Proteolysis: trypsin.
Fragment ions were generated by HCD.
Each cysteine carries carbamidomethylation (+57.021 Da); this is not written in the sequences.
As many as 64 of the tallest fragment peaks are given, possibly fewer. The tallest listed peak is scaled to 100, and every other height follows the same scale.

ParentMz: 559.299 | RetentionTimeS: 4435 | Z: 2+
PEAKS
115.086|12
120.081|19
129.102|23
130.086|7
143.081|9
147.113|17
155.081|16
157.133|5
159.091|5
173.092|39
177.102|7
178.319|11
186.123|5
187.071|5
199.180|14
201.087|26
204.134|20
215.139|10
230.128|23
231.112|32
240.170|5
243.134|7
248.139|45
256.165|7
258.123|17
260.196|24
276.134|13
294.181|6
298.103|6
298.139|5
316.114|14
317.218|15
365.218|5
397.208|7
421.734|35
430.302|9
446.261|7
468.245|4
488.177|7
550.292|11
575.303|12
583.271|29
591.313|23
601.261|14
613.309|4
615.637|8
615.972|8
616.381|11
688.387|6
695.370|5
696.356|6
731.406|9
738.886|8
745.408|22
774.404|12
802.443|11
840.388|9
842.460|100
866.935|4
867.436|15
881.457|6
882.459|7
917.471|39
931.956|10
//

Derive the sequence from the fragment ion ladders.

The precursor at m/z 559.299, charge 2+, has a neutral mass of 1116.583 Da.

The y series goes from the C-terminus, and its starting value is water plus a proton (19.018):
y1 147.113: +128.095 = K
y2 260.196: +113.083 = L/I
y 446.261: +186.065 = a gap (could be W, or A + D, or E + G, in either order)
y 575.303: +129.042 = E
y 688.387: +113.084 = L/I
y 745.408: +57.021 = G
y 842.460: +97.052 = P
Last y ion to whole peptide (MH+): 275.13 = a gap (could be F + Q, or K + M(+15.99), in either order)

That gives <gap 275.13>PGLE<gap 186.065>LK; these steps do not settle the rest. L is written for L/I.

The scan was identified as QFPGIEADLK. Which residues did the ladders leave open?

275.13: QF, 275.127 by calculation
186.065: AD, 186.064 by calculation
Whole peptide: calculated 1116.582 Da, measured 1116.583.

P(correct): 99%
Ions assigned: 147.113 y_1, 260.196 y_2, 446.261 y_4, 575.303 y_5, 688.387 y_6, 745.408 y_7, 842.460 y_8, 421.734 y_8(2+), 276.134 b_2, 129.102 y_1-H2O, 130.086 y_1-NH3, 258.123 b_2-H2O, 840.388 b_8-H2O, 248.139 a_2, 550.292 precursor-H2O(2+), 298.103 int(EAD-H2O), 316.114 int(EAD), 397.208 int(PGIE), 468.245 int(PGIEA), 583.271 int(PGIEAD), 120.081 immonium F